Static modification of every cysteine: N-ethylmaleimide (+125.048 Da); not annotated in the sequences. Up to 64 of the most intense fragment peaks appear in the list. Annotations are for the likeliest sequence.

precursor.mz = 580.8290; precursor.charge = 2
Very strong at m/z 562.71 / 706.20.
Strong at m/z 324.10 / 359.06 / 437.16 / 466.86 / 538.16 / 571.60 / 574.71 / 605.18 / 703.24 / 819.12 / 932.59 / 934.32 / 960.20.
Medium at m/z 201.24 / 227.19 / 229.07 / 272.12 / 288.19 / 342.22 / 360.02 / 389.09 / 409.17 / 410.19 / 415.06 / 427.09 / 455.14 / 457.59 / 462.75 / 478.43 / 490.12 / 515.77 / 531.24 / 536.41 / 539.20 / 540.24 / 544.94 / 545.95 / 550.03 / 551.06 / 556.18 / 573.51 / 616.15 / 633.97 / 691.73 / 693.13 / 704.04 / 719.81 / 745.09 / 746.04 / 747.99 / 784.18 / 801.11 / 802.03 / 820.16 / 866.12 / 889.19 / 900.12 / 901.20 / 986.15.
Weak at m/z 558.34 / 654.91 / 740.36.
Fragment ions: 288.19 y2 | 389.09 y3 | 490.12 y4 | 605.18 y5 | 706.20 y6 | 819.12 y7 | 932.59 y8 | 466.86 y8(2+) | 229.07 b2 | 342.22 b3 | 455.14 b4 | 556.18 b5 | 324.10 b3-H2O | 437.16 b4-H2O | 538.16 b5-H2O | 427.09 a4 | 571.60 prec-H2O(2+) | 539.20 b5-H2O+i | 820.16 y7+i
Candidate: EVLLTDTTLR
Probability: 99%
Mass error: -1.2 ppm
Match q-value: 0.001
Residues whose order the peaks leave open: E1-V2, L9-R10

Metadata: Cleavage enzyme: trypsin. Mass spectrometer Orbitrap Fusion Lumos, fragmentation CID. The fragment scans are low resolution (about ±0.5 m/z).